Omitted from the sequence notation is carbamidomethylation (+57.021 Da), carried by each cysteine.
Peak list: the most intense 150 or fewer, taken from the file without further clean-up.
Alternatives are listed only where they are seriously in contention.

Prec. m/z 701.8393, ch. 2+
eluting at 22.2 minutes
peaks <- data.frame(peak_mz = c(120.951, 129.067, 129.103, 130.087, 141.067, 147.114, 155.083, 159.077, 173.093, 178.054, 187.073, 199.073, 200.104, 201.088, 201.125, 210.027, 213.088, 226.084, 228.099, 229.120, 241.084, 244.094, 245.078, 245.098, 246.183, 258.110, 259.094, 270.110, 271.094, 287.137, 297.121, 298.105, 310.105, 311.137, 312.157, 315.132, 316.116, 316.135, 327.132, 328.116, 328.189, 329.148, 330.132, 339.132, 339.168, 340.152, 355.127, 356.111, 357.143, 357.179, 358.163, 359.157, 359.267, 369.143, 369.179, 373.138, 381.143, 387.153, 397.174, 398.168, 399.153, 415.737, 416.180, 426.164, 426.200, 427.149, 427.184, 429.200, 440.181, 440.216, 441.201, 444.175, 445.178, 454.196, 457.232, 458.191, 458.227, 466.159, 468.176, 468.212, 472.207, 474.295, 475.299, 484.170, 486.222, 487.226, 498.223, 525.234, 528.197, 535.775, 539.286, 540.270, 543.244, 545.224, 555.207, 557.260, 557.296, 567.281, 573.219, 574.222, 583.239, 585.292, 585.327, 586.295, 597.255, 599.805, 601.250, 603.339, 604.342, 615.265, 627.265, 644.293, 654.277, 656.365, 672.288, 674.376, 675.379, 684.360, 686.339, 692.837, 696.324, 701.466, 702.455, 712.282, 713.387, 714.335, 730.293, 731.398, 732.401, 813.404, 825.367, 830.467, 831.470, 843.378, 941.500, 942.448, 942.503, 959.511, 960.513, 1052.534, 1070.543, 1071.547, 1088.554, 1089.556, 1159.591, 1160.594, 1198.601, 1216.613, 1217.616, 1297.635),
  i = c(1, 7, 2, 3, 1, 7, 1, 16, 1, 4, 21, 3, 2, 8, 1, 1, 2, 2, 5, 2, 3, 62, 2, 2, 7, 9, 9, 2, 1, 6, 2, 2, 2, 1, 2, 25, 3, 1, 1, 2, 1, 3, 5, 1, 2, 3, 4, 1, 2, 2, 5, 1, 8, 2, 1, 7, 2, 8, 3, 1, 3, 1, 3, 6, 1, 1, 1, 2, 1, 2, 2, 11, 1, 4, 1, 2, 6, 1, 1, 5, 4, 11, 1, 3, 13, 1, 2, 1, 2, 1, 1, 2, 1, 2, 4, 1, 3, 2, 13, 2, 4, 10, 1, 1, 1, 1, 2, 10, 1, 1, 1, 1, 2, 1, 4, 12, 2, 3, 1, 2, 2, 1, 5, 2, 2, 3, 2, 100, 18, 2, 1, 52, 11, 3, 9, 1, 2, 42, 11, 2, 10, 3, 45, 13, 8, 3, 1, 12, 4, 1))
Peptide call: DAGAEEVGAEDLVK
Chance of being right: 0.99
Runners-up: none
PTMs: none
Error: +1.2 ppm
Source protein: Large ribosomal subunit protein uL1 (rplA, Q1Q131)
Precursor neutral mass: 1401.664 Da
Ion assignments: internal-AG (129.067), y(1)-H2O (129.103), y(1)-NH3 (130.087), y(1) (147.114), a(2) (159.077), internal-AE-CO (173.093), b(2) (187.073), internal-AGA (200.104), internal-AE (201.088), internal-EV-CO (201.125), b(3)-H2O (226.084), internal-EV (229.120), internal-EE-H2O (241.084), b(3) (244.094), internal-ED (245.078), b(3) 13C (245.098), y(2) (246.183), internal-GAE (258.110), internal-EE (259.094), a(4) (287.137), b(4)-H2O (297.121), internal-AED-H2O (298.105), b(4) (315.132), internal-AED (316.116), b(4) 13C (316.135), internal-DLV (328.189), internal-AGAE (329.148), internal-AEE (330.132), internal-EEV-H2O (340.152), internal-EVGA (357.179), internal-EEV (358.163), y(3) (359.267), internal-GAED (373.138), internal-GAEE (387.153), y(8)^2 (415.737), a(5) (416.180), b(5)-H2O (426.164), internal-AEEV (429.200), b(5) (444.175), b(5) 13C (445.178), internal-EDLV (457.232), y(4) (474.295), y(4) 13C (475.299), y(10)-H2O^2 (535.775), a(6) (545.224), b(6)-H2O (555.207), b(6) (573.219), b(6) 13C (574.222), y(5)-H2O (585.327), y(12)-H2O^2 (599.805), y(5) (603.339), y(5) 13C (604.342), a(7) (644.293), b(7)-H2O (654.277), y(6)-H2O (656.365), b(7) (672.288), y(6) (674.376), y(6) 13C (675.379), p-H2O^2 (692.837), y(7)-H2O (713.387), y(7) (731.398), y(7) 13C (732.401), y(8) (830.467), y(8) 13C (831.470), y(9)-H2O (941.500), y(9)-H2O 13C (942.503), y(9) (959.511), y(9) 13C (960.513), y(10)-H2O (1070.543), y(10)-H2O 13C (1071.547), y(10) (1088.554), y(10) 13C (1089.556), y(11) (1159.591), y(11) 13C (1160.594), y(12)-H2O (1198.601), y(12) (1216.613), y(12) 13C (1217.616)

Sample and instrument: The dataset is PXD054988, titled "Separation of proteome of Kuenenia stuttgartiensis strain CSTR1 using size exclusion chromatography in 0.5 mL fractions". Organism(s): Candidatus Kuenenia stuttgartensis. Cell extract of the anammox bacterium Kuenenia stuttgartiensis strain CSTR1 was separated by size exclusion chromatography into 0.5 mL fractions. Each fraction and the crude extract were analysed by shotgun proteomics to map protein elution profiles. Enzyme used for proteolysis: trypsin. Acquisition details: instrument Orbitrap Fusion, fragmentation HCD.